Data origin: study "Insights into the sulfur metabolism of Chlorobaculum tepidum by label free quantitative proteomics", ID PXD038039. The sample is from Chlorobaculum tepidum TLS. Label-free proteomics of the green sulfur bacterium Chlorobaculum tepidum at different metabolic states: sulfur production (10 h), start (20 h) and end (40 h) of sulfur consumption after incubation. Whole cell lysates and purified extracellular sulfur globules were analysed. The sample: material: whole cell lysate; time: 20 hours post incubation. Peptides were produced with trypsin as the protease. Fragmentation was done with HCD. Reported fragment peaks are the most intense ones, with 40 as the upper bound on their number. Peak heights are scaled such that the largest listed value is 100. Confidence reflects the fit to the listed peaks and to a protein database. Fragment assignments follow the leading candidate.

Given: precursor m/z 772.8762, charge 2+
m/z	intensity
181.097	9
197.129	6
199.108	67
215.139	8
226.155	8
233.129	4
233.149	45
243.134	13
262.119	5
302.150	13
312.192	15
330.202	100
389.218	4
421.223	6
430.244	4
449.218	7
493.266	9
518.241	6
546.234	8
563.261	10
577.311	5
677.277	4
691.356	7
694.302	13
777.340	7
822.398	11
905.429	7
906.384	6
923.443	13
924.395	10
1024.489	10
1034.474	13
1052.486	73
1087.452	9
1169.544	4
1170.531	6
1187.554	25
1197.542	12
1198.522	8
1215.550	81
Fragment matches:
m/z 181.097: internal PT-H2O
m/z 199.108: internal PT
m/z 215.139: y2-H2O
m/z 226.155: b2
m/z 233.149: y2
m/z 262.119: internal FN
m/z 302.150: internal PGF
m/z 312.192: y3-H2O
m/z 330.202: y3
m/z 430.244: b4
m/z 449.218: internal PGFF
m/z 493.266: y4
m/z 563.261: internal PGFFN
m/z 577.311: b5
m/z 691.356: b6
m/z 694.302: internal PGFFNM
m/z 822.398: b7
m/z 905.429: b8-H2O
m/z 923.443: b8
m/z 1024.489: a9
m/z 1034.474: b9-H2O
m/z 1052.486: b9
m/z 1187.554: a10
m/z 1197.542: b10-H2O
m/z 1198.522: b10-NH3
m/z 1215.550: b10
Match: KPGFFNMTEYPTL
Conf.: high, 99%
Calculated monoisotopic mass: 1543.7381 Da | Explained intensity: 86% | Backbone bonds with an ion: 9 of 12 | Source protein: Adenylylsulfate reductase, beta subunit (aspB, Q8KE28) | Protein's organism: Chlorobaculum tepidum | Neutral mass: 1543.738 Da